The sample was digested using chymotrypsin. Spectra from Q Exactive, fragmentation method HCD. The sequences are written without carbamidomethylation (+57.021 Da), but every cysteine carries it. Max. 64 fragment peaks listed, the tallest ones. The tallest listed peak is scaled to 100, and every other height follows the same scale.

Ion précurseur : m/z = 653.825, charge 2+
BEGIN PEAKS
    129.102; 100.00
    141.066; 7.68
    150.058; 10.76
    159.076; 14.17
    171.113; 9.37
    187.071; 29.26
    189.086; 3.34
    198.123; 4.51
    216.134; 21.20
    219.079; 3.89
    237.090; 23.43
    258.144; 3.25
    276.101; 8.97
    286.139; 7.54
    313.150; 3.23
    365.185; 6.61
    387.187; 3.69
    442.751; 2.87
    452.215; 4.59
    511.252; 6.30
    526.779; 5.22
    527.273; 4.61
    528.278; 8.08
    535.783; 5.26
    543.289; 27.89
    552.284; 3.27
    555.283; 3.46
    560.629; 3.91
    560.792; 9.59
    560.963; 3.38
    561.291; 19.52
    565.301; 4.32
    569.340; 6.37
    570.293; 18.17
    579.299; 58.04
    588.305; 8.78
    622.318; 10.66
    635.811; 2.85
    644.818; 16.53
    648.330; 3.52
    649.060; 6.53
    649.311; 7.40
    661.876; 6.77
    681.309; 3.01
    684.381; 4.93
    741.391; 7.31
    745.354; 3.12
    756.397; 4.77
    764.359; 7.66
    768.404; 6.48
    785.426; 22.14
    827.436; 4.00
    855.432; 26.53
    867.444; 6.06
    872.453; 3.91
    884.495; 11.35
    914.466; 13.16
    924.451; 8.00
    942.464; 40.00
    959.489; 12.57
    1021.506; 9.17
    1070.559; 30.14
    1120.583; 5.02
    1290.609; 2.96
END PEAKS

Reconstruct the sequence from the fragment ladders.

A precursor at m/z 653.825 with charge 2+ means a neutral mass of 1305.635 Da.

Starting from water plus a proton (19.018), the y series reads from the C-terminus:
y1 150.058: +131.040 = M
y2 237.090: +87.032 = S
y3 365.185: +128.095 = K
y4 452.215: +87.030 = S
y 764.359: +312.144 = an unread stretch
y 1021.506: +257.147 = possibly E + K, or R + T
y 1120.583: +99.077 = V
Subtract the last y ion from the whole peptide (MH+): 186.06 = possibly W, or A + D, or E + G

b series, read from the N-terminus, beginning at a proton (1.007):
b 187.071: +186.064 = possibly W, or A + D, or E + G
b 286.139: +99.068 = V
b 387.187: +101.048 = T
b 543.289: +156.102 = R
b 741.391: +198.102 = possibly P + T
b 855.432: +114.041 = N
b 942.464: +87.032 = S
b 1070.559: +128.095 = K
Taking water and the last b ion from MH+ leaves 218.07 = possibly A + M(+15.99), or M + S

The steps fix <186.064>VTR<198.102>NSKSM, where a mass stands for residues that they leave open.

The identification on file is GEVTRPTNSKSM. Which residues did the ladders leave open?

GE weighs 186.064, for the gap of 186.064.
PT weighs 198.100, for the gap of 198.102.
Calculated mass 1305.635 Da; observed 1305.635 Da.

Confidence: near certain, 99%
Peaks accounted for: [(579.299, "b11 2+"), (942.464, "b9"), (1070.559, "b10"), (187.071, "b2"), (543.289, "b5"), (855.432, "b8"), (237.090, "y2"), (216.134, "internal SK"), (570.293, "b11-H2O 2+"), (644.818, "prec-H2O 2+"), (159.076, "a2"), (914.466, "a9"), (150.058, "y1"), (560.792, "y10 2+"), (1021.506, "y9"), (528.278, "internal PTNSK"), (924.451, "b9-H2O"), (764.359, "y7"), (286.139, "b3"), (741.391, "b7"), (365.185, "y3"), (535.783, "b10 2+"), (526.779, "b10-H2O 2+"), (1120.583, "y10"), (527.273, "b10-NH3 2+"), (452.215, "y4"), (198.123, "internal SK-H2O"), (827.436, "a8"), (219.079, "y2-H2O"), (387.187, "b4"), (552.284, "y10-NH3 2+"), (258.144, "a3"), (313.150, "internal PTN")]